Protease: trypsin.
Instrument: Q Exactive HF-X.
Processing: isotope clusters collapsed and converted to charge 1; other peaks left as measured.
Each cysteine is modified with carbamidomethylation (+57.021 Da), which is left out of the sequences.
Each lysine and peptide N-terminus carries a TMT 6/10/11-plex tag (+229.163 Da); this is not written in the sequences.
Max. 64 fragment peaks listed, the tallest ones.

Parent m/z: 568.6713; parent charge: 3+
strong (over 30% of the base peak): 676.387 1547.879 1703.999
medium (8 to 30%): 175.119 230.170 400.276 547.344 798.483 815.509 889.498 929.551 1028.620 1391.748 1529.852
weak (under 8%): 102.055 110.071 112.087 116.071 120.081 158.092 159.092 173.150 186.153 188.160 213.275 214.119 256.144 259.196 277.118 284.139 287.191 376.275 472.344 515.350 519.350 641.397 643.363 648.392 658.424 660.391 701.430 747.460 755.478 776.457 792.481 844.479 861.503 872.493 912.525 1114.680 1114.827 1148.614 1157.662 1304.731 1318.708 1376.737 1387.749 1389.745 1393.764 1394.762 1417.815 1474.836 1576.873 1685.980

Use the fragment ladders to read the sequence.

Charge 3+ and m/z 568.6713 put the neutral mass of the precursor at 1702.992 Da.

y ladder, starting at 19.018 for water plus a proton, read from the C-terminus:
y1 175.119: +156.101 = R
y ion 815.509: +640.390 = a stretch that the mass alone does not identify
y ion 929.551: +114.042 = N
y ion 1028.620: +99.069 = V
y ion 1157.662: +129.042 = E
y ion 1304.731: +147.069 = F
y ion 1417.815: +113.084 = L/I
Difference between MH+ and the last y ion: 286.18 = G with the terminal +229.16

Reading the b ions from the N-terminus, with a proton (1.007) as the start:
b1 287.191: +286.184 = G with the terminal +229.16
b2 400.276: +113.085 = L/I
b3 547.344: +147.068 = F
b4 676.387: +129.043 = E
b6 889.498: +213.111 = a mass that would fit G + R, or N + V

These singly charged ions give only part of the sequence: GLFEVN{640.390}R. Leu and Ile weigh the same, so both are written L.

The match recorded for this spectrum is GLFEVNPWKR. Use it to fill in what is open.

640.390 Da is PWK[+229.1629], whose residues add up to 640.390.
The whole peptide comes to 1702.992 Da, against 1702.992 measured.

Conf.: 0.99
Assigned peaks: 102.055 (immonium E); 112.087 (immonium R-NH3); 120.081 (immonium F); 158.092 (y1-NH3); 159.092 (immonium W); 175.119 (y1); 230.170 (whole tag); 259.196 (a1); 287.191 (b1); 400.276 (b2); 515.350 (y2-NH3); 519.350 (a3); 547.344 (b3); 641.397 (internal-PWK); 648.392 (a4); 676.387 (b4); 701.430 (y3-NH3); 798.483 (y4-NH3); 815.509 (y4); 861.503 (a6); 889.498 (b6); 912.525 (y5-NH3); 929.551 (y5); 1028.620 (y6); 1157.662 (y7); 1304.731 (y8); 1417.815 (y9); 1703.999 (p)